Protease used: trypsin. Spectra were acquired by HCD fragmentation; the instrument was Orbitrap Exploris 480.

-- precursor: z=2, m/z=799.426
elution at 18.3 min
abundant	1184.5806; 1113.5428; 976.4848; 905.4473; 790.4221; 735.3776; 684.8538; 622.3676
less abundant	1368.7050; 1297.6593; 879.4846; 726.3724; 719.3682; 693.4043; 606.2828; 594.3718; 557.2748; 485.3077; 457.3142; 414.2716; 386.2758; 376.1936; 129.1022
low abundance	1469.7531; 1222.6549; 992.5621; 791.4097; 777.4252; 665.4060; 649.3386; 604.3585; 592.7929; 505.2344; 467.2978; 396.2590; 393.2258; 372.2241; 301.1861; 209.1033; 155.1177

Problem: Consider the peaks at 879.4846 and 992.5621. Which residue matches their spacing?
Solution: The observed gap, 113.0775, agrees with the residue mass of leucine or isoleucine (L/I), 113.0841.

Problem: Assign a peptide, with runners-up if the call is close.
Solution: KTAIAHAWLTEGSGR
Confidence: high

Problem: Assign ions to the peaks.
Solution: 209.1033 is internal AH, 301.1861 is b3, 376.1936 is y4, 386.2758 is a4, 393.2258 is internal AIAH, 396.2590 is b4-H2O, 414.2716 is b4, 457.3142 is a5, 467.2978 is b5-H2O, 485.3077 is b5, 505.2344 is y5, 557.2748 is y10^2+, 592.7929 is y11^2+, 594.3718 is a6, 604.3585 is b6-H2O, 606.2828 is y6, 622.3676 is b6, 649.3386 is y12^2+, 665.4060 is a7, 684.8538 is y13^2+, 693.4043 is b7, 719.3682 is y7, 726.3724 is y14-H2O^2+, 735.3776 is y14^2+, 790.4221 is parent-H2O^2+, 879.4846 is b8, 905.4473 is y8, 976.4848 is y9, 992.5621 is b9, 1113.5428 is y10, 1184.5806 is y11, 1222.6549 is b11, 1297.6593 is y12, 1368.7050 is y13, 1469.7531 is y14

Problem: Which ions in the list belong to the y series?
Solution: y4, y5, y6, y7, y8, y9, y10, y11, y12, y13 and y14.

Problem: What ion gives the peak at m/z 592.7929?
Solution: m/z 592.7929: y11^2+, the last 11 residues (AHAWLTEGSGR), charge 2+.

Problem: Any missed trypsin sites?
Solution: 1 skipped, after K1.

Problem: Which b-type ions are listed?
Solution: b3, b4, b5, b6, b7, b8, b9 and b11.